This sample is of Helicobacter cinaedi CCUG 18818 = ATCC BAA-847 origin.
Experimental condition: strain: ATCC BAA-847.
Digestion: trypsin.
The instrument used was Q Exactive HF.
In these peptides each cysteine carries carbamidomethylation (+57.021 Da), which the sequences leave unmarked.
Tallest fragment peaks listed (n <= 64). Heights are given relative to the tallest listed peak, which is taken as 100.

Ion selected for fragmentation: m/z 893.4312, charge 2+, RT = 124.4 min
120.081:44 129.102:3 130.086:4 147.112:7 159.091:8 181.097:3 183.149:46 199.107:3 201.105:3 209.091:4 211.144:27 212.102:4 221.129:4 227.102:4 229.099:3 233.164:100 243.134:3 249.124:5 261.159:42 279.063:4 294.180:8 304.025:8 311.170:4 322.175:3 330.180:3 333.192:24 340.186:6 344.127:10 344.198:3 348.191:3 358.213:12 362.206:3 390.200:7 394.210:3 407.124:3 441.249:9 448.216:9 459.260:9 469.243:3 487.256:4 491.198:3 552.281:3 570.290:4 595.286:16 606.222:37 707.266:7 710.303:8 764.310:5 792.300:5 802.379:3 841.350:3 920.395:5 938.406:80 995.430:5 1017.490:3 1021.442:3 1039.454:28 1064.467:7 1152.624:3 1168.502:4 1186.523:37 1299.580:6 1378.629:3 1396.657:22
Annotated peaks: y(1) +K at 147.112 | y(2) +W at 333.192 | y(3) +D at 448.216 | y(4) +F at 595.286 | y(5) +D at 710.303 | y(6) +M at 841.350 | y(7) +P at 938.406 | y(8) +T at 1039.454 | y(9) +F at 1186.523 | y(11) +PI at 1396.657 | b(2) +FI at 261.159 | b(3) +E at 390.200 | b(4) +P at 487.256 | y(1)-H2O at 129.102 | y(1)-NH3 at 130.086 | y(7)-H2O at 920.395 | y(8)-H2O at 1021.442 | y(9)-H2O at 1168.502 | b(4)-H2O at 469.243 | a(2) at 233.164 | a(3) at 362.206 | a(4) at 459.260 | int. TP-H2O at 181.097 | int. PI-CO at 183.149 | int. TP at 199.107 | int. PM-CO at 201.105 | int. EP-H2O at 209.091 | int. PI at 211.144 | int. FT-CO at 221.129 | int. EP at 227.102 | int. PM at 229.099 | int. IE at 243.134 | int. FT at 249.124 | int. IEP-H2O at 322.175 | int. IEP at 340.186 | int. PMD at 344.127 | int. PIF at 358.213 | int. PMDF at 491.198 | int. PMDFD at 606.222 | int. PMDFDW at 792.300 | immonium F at 120.081 | immonium W at 159.091
Likeliest peptide: FIEPIFTPMDFDWK
Match probability: 99%
Molecular formula: C88H120N16O22S
Precursor error: -0.3 ppm
Matched intensity: 87%
Bond coverage: 12 of 13
Source protein: Ferrous iron transport protein B (feoB, A0AAI8MN97)
Taxon: Helicobacter cinaedi